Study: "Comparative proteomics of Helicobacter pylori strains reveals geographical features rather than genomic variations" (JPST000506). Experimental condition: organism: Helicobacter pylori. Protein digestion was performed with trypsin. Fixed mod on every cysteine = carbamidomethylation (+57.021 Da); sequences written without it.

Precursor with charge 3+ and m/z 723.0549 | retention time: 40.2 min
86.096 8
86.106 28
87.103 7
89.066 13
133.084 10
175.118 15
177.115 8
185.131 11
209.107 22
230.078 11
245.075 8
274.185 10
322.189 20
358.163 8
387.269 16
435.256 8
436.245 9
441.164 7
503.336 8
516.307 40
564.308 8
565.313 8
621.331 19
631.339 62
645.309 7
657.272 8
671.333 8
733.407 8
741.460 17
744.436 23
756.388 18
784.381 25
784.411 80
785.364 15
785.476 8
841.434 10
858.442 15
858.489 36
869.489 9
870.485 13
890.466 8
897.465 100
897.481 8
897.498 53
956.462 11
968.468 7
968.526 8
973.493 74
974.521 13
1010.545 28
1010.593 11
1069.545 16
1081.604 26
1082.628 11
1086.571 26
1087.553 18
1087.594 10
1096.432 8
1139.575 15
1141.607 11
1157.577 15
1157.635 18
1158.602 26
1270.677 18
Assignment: AHILEGYLIALDNIDEIVR
Chance of being right: 0.99
Molecular formula: C98H159N25O30
Calculated mass: 2166.1685 Da
Precursor mass error: -11.8 ppm
Intensity explained: 46%
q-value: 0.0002
From protein: DNA gyrase subunit A (gyrA, P48370)
Location: 379-397
Order not fixed by the main ion series: A1-I3, L4-E5, D12-N13
Peak identities: 175.118 -> y(1) +R | 274.185 -> y(2) +V | 387.269 -> y(3) +I | 516.307 -> y(4) +E | 631.339 -> y(5) +D | 744.436 -> y(6) +I | 973.493 -> y(8) +DN | 1086.571 -> y(9) +L | 1157.635 -> y(10) +A | 1270.677 -> y(11) +I | 322.189 -> b(3) +AHI | 564.308 -> b(5) +LE | 621.331 -> b(6) +G | 784.411 -> b(7) +Y | 897.481 -> b(8) +L | 1081.604 -> b(10) +IA | 841.434 -> y(7)-NH3 | 956.462 -> y(8)-NH3 | 1069.545 -> y(9)-NH3 | 858.442 -> y(15)-NH3^2+ | 869.489 -> a(8) | 230.078 -> int. DN | 245.075 -> int. DE | 86.096 -> L/I immonium